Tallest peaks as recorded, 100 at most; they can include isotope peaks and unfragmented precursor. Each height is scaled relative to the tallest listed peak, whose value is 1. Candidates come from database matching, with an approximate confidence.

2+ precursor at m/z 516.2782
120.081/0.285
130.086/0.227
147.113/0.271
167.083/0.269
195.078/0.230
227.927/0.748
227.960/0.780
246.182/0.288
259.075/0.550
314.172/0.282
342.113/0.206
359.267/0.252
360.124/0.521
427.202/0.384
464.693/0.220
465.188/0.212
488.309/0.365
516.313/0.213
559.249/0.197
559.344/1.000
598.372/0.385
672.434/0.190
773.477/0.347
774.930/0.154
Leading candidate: [Gln->pyro-Glu]-QM[Oxidation]TLAELVK
Confidence in the match: 99%
Competing matches: -
PTMs: cyclisation to pyroglutamate on the N-terminus and oxidation on M2 | Chemical formula: C45H78N10O15S | Explained intensity: 55% | Cleavages seen: 7 of 8 | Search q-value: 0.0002 | Order taken from the database: Q1-M2
Peak assignments:
147.11 → y1
246.18 → y2
359.27 → y3
488.31 → y4
559.34 → y5
672.43 → y6
773.48 → y7
259.08 → b2
360.12 → b3
130.09 → y1-17
195.08 → b2-64
342.11 → b3-18
314.17 → int LAE

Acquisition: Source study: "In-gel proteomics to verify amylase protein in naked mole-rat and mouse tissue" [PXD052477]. The study's record names Mus musculus and Heterocephalus glaber. The sample: extract: in-gel tryptic digest. Enzyme used for proteolysis: trypsin. The peptide ions were fragmented by HCD; the mass spectrometer was Orbitrap Exploris 480.